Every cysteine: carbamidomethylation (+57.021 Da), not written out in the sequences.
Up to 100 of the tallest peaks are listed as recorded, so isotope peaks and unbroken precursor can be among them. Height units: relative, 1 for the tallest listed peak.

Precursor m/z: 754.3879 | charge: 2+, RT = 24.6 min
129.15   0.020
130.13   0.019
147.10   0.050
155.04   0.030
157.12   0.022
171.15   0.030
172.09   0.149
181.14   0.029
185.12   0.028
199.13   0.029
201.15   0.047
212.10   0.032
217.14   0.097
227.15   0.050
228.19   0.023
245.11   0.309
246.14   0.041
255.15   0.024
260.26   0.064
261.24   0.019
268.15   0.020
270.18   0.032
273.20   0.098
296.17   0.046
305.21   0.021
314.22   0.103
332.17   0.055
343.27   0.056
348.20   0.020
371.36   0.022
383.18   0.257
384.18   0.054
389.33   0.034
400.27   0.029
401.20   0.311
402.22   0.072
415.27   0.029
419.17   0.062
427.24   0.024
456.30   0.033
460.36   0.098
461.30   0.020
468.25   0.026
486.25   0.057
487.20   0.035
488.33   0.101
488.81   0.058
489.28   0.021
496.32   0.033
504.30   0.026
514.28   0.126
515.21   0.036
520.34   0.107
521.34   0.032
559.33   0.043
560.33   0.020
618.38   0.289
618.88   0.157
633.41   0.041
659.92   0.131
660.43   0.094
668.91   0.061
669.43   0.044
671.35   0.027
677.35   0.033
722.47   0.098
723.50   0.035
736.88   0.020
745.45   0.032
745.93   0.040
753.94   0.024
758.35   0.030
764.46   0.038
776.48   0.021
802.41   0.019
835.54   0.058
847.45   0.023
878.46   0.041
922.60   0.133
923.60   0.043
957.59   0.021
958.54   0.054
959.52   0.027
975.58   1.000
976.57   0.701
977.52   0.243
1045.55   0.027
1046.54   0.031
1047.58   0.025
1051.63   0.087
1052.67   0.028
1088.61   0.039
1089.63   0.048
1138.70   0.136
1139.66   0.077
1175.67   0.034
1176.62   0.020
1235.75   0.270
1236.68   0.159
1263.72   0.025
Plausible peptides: {"GNTPSESLYVAEIK": 0.99}
Modified residues: none
Formula: C66H106N16O24
Explained intensity: 33%
Organism: Nitrosopumilus maritimus
Observed mass: 1506.761 Da
What each peak is: y1 at 147.10 | y2 at 260.26 | y3 at 389.33 | y4 at 460.36 | y5 at 559.33 | y6 at 722.47 | y7 at 835.54 | y8 at 922.60 | y9 at 1051.63 | y10 at 1138.70 | y11 at 1235.75 | y11 2+ at 618.38 | y12 2+ at 668.91 | b2 at 172.09 | b3 at 273.20 | y1-H2O at 129.15 | y3-H2O at 371.36 | y12-H2O 2+ at 659.92 | b2-NH3 at 155.04 | b3-H2O at 255.15 | a3 at 245.11 | y4 isotope at 461.30 | y5 isotope at 560.33 | y6 isotope at 723.50 | y8 isotope at 923.60 | y9 isotope at 1052.67 | y10 isotope at 1139.66 | y11 isotope at 1236.68

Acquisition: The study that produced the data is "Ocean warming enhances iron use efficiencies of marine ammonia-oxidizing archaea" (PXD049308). Derived from Nitrosopumilus maritimus SCM1. Experimental condition: strain: SCM1; material: whole cells; medium: trace metal clean medium with 1 mM ammonia. Proteins were subjected to digestion with trypsin. The experiment used Orbitrap Fusion as its mass spectrometer. Low-resolution MS/MS; allow 0.5 m/z on fragment masses.